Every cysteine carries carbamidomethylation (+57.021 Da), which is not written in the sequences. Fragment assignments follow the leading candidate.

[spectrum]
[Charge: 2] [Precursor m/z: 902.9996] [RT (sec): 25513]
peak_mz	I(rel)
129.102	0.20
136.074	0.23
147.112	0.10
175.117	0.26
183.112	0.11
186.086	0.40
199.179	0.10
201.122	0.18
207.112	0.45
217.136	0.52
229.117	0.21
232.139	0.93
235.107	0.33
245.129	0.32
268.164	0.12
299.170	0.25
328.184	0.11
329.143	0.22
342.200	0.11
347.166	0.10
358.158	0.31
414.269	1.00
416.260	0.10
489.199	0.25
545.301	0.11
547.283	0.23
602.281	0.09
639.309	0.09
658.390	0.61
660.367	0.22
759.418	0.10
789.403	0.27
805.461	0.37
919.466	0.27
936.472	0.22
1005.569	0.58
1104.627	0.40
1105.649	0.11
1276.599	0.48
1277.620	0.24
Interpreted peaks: {"y1 +K": 147.112, "y4 +PGI": 414.269, "y6 +PF": 658.390, "y7 +F": 805.461, "y9 +SL": 1005.569, "y10 +V": 1104.627, "b2 +ML": 245.129, "b4 +ED": 489.199, "b5 +L": 602.281, "y1-H2O": 129.102, "a2": 217.136, "int. PGI": 268.164, "int. DLV": 328.184, "int. LED": 358.158}
Call: MLEDLVVSLFPFPGIK
Est. probability: 0.99
Calculated monoisotopic mass: 1803.9845 Da | Intensity explained: 44% | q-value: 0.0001 | Source protein: Signal peptidase complex subunit 1 (TRIADDRAFT_57735, B3S097)
Looks chimeric with: SFVDLDLLLGQIDPDQFELTVDGR/3 at m/z 902.46, with y1 175.117, y2 232.139, b2 235.107, y3 347.166, y5 547.283, y6 660.367, y7 789.403, y8 936.472

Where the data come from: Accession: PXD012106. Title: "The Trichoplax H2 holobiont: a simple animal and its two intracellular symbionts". Sample from Trichoplax sp. H2. Sample details: material: whole animals. The sample was digested using trypsin. The peptide ions were fragmented by HCD; the mass spectrometer was Q Exactive.